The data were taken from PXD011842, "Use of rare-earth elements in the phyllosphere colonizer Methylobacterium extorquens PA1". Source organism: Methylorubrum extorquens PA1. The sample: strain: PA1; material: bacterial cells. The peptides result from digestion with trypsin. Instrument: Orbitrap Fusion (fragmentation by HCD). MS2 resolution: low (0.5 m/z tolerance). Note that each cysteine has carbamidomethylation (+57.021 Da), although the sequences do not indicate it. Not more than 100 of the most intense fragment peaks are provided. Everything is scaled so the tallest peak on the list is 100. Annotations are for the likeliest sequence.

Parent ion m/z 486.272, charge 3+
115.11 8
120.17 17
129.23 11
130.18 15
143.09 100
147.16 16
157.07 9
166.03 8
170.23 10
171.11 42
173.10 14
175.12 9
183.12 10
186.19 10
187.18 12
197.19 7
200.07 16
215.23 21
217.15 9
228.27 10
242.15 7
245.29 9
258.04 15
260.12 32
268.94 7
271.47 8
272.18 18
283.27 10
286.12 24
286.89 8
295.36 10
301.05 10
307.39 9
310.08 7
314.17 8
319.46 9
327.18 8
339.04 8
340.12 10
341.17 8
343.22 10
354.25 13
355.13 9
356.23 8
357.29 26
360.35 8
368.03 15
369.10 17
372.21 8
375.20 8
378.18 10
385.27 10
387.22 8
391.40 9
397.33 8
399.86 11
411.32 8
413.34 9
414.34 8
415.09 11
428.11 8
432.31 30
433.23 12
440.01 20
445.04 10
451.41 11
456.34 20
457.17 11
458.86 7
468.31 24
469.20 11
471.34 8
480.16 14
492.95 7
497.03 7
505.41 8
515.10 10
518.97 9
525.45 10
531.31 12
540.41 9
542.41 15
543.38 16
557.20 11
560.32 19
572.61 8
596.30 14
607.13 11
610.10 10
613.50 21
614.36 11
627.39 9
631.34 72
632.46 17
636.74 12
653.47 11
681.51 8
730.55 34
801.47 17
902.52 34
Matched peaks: 143.09 = a2 | 147.16 = y1 | 171.11 = b2 | 242.15 = b3 | 260.12 = y2 | 375.20 = y3 | 432.31 = y4 | 433.23 = y4 isotope | 456.34 = b5 | 560.32 = y5 | 631.34 = y6 | 632.46 = y6 isotope | 730.55 = y7 | 801.47 = y8 | 902.52 = y9
Suggested sequence: GIADVVTAVAQGDLK
Posterior probability: 99%
Modified residues: none | Monoisotopic mass: 1455.7933 Da | Intensity explained: 33%